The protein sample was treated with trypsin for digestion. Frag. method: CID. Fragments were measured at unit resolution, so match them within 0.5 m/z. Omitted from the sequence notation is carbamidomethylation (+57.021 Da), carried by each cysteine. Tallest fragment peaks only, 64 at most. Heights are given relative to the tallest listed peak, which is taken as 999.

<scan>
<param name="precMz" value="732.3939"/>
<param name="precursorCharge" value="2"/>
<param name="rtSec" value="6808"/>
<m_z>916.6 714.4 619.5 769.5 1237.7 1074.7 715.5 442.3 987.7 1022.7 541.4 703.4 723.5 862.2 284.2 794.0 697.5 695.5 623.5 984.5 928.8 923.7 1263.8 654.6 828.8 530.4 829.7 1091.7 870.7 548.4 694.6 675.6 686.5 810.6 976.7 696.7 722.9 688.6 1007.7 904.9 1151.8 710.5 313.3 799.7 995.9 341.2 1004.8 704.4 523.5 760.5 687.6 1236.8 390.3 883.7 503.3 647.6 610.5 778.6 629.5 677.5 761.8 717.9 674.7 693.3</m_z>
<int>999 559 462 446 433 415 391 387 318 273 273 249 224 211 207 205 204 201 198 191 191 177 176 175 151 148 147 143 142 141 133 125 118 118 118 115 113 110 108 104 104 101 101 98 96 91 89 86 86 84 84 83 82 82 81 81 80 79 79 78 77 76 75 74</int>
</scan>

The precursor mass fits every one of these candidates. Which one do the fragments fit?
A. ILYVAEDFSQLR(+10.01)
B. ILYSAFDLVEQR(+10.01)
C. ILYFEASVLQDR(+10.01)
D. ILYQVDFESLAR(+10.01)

B, that is, ILYSAFDLVEQR(+10.01).

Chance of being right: 0.99
Peak annotations: 313.3 (y2), 442.3 (y3), 541.4 (y4), 654.6 (y5), 769.5 (y6), 916.6 (y7), 987.7 (y8), 1074.7 (y9), 1237.7 (y10), 619.5 (y10 2+), 390.3 (b3), 548.4 (b5), 695.5 (b6), 810.6 (b7), 923.7 (b8), 1022.7 (b9), 1151.8 (b10), 530.4 (b5-H2O), 677.5 (b6-H2O), 1004.8 (b9-H2O), 723.5 (precursor-H2O 2+)